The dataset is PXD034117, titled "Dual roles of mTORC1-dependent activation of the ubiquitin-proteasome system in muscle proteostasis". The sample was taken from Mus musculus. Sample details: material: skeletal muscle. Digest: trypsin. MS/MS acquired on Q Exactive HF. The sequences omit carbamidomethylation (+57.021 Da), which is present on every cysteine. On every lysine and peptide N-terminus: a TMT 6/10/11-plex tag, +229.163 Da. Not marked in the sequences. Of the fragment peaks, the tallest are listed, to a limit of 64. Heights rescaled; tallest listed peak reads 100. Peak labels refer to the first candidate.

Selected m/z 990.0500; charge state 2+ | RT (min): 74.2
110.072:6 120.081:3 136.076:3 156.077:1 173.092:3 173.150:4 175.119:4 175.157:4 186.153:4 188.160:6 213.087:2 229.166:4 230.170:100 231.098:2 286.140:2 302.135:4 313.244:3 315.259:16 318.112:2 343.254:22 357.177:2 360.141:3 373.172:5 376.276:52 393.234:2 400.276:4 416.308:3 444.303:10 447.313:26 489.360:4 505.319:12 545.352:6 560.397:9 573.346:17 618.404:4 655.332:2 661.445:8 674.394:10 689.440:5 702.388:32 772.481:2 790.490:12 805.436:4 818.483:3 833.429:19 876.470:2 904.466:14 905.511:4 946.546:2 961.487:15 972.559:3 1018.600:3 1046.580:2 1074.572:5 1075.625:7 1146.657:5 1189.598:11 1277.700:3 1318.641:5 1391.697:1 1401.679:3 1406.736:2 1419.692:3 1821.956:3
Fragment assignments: 376.276 = y1; 489.360 = y2; 618.404 = y3; 689.440 = y4; 790.490 = y5; 905.511 = y6; 1018.600 = y7; 343.254 = b1; 961.487 = b6; 1074.572 = b7; 1189.598 = b8; 772.481 = y5-H2O; 315.259 = a1; 1046.580 = a7; 302.135 = int. TAE; 357.177 = int. NEL; 230.170 = intact tag
Sequence: IM(ox)EVNELDTAELK (0.60); else IM(ox)EVNELTDAELK (0.15)
These differ by one swap of neighbours.